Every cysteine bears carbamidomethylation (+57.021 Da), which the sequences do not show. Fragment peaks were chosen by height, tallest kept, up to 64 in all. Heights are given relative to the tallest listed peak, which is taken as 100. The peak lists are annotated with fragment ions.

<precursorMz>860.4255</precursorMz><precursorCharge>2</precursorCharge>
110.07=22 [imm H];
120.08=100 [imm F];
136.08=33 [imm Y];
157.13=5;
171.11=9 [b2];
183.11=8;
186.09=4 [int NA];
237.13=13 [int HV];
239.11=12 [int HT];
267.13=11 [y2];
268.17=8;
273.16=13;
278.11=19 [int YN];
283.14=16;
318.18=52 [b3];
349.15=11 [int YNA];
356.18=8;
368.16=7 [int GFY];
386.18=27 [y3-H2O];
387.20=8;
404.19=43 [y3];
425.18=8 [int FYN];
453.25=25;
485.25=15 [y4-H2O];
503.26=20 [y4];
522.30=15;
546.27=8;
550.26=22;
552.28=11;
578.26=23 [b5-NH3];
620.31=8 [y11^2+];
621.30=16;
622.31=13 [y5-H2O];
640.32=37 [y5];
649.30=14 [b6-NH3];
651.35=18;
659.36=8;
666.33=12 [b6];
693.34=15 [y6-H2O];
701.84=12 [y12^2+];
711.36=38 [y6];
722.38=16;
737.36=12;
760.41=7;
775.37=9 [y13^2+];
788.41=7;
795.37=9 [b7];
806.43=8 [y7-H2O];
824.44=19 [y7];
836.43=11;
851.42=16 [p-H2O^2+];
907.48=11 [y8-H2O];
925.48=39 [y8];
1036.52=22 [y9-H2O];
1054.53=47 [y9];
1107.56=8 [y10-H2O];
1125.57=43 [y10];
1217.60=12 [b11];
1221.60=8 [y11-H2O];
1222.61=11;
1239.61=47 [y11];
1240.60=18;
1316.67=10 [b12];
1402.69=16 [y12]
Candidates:
1) LGFYNAETLAHVHTF | 0.99
Monoisotopic mass: 1718.8417 Da
Source protein: E3 ubiquitin-protein ligase TRIM41 (TRIM41, Q8WV44)
Protein's organism: Homo sapiens
Observed mass: 1718.836 Da
Residues the ladder does not order: L1-G2, T14-F15

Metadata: Material from Homo sapiens was analysed. The fragmentation method was HCD.